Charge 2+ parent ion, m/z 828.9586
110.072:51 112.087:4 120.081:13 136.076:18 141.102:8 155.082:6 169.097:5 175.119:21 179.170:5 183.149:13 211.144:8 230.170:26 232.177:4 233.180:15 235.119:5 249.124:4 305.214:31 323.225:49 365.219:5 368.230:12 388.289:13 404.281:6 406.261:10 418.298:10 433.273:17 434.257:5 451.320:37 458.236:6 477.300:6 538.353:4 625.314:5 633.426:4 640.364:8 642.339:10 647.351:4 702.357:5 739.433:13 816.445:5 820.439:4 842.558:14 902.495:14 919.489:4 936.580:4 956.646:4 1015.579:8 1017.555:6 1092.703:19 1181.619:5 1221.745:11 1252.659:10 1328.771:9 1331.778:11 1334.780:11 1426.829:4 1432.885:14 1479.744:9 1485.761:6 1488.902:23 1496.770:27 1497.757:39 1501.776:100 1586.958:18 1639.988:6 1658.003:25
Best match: [+304.2071]-TAYVYLPC[+57.0215]PLR - secure
Formula: C71[13C]7H122N16[15N]2O19S; Calculated monoisotopic mass: 1655.9030 Da; Precursor error: -0.2 ppm; Explained intensity: 19%; Protein match: Semaphorin-7A-like (LOC103052205, A0A9F2N0K0); Protein's organism: Python bivittatus; Neutral mass: 1655.903 Da; Residues the ladder does not order: P7-L10
Fragment matches:
305.21  cleaved tag
175.12  y1
136.08  Y immonium
902.50  b5
739.43  b4
368.23  y3-NH3
642.34  y5
406.26  b1
1015.58  b6
640.36  b3
477.30  b2
1017.56  y8
625.31  y5-NH3
820.44  precursor-NH3^2
112.09  R-NH3 immonium

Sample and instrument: Sample source (organism): Python bivittatus. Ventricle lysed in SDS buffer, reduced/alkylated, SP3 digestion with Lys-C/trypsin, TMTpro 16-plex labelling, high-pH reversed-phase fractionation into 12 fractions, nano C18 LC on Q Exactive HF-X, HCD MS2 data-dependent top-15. The sample: material: heart ventricle tissue; mixed: pooled feeding timepoints (TMT multiplex). Protein digestion was performed with trypsin. Instrument | Q Exactive HF-X. Fragment peaks have been charge-reduced to 1+ wherever their charge could be determined.